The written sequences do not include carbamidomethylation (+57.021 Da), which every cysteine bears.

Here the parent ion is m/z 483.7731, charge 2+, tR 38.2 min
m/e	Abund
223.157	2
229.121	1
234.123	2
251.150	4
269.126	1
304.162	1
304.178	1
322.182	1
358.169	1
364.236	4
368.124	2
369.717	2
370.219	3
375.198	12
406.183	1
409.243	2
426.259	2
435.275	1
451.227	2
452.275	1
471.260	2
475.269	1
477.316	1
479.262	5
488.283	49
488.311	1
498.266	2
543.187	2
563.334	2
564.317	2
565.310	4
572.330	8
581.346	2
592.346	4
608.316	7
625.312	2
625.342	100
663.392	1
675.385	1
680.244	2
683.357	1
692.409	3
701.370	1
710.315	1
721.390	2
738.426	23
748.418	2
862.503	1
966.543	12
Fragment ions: y2 at 304.162, y3 at 375.198, y4 at 488.283, y5 at 625.342, y6 at 738.426, y6^2+ at 369.717, y7^2+ at 426.259, b2 at 229.121, b4 at 479.262, b5 at 592.346, y3-NH3 at 358.169, y4-NH3 at 471.260, y5-NH3 at 608.316, precursor at 966.543, int(IH-CO) at 223.157, int(IH) at 251.150, int(LIH) at 364.236, int(IHLA) at 435.275, int(HLAE) at 451.227, int(LIHL) at 477.316
Best hit: DLIHLAER
Confidence: almost certain
Alternative assignments: none found
PTMs: none
Theoretical neutral mass: 965.5294 Da
Intensity explained: 81%
Bonds covered: 6 of 7
Observed mass: 965.532 Da
Order taken from the database: E7-R8

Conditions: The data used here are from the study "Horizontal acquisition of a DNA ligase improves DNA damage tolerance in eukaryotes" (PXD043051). Sample from Adineta vaga. Sample conditions: material: whole animal soluble protein extract. Digested with trypsin. Tandem mass spectra were obtained on timsTOF Pro.